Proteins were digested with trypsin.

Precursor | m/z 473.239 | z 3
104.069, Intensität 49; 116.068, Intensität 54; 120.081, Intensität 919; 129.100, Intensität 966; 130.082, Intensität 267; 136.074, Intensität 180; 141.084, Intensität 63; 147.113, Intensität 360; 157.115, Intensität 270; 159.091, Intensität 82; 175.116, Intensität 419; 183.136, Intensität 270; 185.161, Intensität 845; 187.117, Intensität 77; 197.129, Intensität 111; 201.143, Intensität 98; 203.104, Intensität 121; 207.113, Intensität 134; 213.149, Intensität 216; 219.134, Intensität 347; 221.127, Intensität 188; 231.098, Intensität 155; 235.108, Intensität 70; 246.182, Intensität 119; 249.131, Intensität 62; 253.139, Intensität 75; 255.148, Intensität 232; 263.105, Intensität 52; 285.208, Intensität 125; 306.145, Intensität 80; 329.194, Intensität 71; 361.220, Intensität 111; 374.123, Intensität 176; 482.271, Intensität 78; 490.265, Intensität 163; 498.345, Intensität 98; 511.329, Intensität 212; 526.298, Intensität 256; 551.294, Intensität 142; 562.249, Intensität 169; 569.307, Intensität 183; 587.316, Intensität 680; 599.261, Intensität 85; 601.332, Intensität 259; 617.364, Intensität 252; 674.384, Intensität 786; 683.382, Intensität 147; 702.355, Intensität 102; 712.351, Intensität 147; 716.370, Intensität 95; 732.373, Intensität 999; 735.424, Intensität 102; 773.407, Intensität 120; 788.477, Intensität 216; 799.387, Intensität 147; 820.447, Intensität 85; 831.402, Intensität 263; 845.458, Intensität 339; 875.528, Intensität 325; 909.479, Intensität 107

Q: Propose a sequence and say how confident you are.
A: ERPVSFDPESVR
Conf.: high, 99%

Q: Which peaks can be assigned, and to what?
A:
120.081  F immonium
587.316  y5
175.116  y1
831.402  b7
569.307  b5
490.265  y4
551.294  b5-H2O
361.220  y3
702.355  y6
716.370  b6
482.271  b4

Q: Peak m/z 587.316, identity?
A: m/z 587.316 is y5: the last 5 residues (PESVR), charge 1+.

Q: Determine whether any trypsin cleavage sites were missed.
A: No missed sites.

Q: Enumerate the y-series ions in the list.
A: y1, y3, y4, y5 and y6.

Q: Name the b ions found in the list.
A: b4, b5, b6 and b7.